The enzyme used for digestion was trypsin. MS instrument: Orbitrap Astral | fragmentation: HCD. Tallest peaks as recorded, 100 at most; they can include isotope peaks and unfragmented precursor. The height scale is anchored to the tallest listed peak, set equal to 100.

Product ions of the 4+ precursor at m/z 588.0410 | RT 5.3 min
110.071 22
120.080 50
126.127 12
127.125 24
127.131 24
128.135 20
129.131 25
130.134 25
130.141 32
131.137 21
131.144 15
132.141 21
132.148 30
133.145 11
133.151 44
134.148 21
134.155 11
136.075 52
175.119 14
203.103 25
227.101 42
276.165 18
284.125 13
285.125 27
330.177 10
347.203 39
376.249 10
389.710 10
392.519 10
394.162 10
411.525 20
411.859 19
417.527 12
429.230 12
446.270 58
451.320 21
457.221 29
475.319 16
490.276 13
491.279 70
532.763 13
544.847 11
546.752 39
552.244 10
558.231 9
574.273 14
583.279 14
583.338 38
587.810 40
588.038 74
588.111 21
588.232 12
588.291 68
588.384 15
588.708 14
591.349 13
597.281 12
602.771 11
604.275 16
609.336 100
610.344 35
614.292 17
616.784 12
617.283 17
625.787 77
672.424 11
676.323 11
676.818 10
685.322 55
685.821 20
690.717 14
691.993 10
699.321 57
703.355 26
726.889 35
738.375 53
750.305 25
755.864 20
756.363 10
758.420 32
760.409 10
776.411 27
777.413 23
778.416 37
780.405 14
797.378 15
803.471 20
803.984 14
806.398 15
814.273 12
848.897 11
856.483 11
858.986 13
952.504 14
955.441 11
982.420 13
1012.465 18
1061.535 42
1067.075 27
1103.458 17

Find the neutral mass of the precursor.
It is 2348.135 Da, since (m/z − 1.00728) × 4 gives that value.

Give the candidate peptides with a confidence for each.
{"(+304.21)-ADPDHDHTGFLTEYVATR": "secure, 99%"}

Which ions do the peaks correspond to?
H immonium	110.071
F immonium	120.080
reporter ion	126.127
reporter ion	127.125
reporter ion	127.131
reporter ion	128.135
reporter ion	129.131
reporter ion	130.134
reporter ion	130.141
reporter ion	131.137
reporter ion	131.144
reporter ion	132.141
reporter ion	132.148
reporter ion	133.145
reporter ion	133.151
reporter ion	134.148
reporter ion	134.155
Y immonium	136.075
y1+	175.119
y2+	276.165
y3-NH3+	330.177
y3+	347.203
b1+	376.249
int TEY	394.162
b9+++	417.527
y4+	446.270
b2+	491.279
b7++	546.752
precursor++++	588.038
precursor++++ iso1	588.291
b8++	597.281
y5+	609.336
y5+ iso1	610.344
b9-H2O++	616.784
b9-H2O++ iso1	617.283
b9++	625.787
b16+++	691.993
b10++	699.321
b4+	703.355
y6+	738.375
b11++	755.864
b11++ iso1	756.363
b12-H2O++	797.378
y8+	952.504
b6+	955.441

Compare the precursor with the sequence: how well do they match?
The calculated m/z comes out at 588.0412, for an error of -0.4 ppm.